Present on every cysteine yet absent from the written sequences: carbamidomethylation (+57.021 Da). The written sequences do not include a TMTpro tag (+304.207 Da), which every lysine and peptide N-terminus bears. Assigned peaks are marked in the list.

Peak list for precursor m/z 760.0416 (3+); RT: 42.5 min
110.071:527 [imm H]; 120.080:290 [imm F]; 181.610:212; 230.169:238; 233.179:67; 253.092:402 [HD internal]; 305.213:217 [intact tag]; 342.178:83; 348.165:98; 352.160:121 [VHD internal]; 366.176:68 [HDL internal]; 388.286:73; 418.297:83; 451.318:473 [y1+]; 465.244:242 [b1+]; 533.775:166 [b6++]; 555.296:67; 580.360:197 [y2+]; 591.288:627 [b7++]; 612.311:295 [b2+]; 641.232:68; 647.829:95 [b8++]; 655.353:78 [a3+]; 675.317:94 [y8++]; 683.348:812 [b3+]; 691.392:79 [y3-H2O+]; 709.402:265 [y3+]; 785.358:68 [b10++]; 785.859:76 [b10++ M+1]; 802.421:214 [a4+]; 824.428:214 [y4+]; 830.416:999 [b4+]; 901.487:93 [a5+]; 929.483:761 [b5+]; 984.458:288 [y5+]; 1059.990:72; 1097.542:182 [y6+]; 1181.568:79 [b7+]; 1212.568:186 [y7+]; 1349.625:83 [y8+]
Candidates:
- CFAFVHDLCDEEK (prob. 99%)
Chemical formula: C88[13C]14H154N20[15N]4O30S2
Monoisotopic mass: 2277.1055 Da
Precursor mass error: -1.1 ppm
Bonds covered: 12 of 12
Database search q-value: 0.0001

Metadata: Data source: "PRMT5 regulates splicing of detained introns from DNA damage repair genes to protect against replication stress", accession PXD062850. The sample comes from Homo sapiens. Experimental condition: material: Merkel cell carcinoma cells. The digest was prepared with trypsin. These are HCD spectra acquired on Orbitrap Eclipse.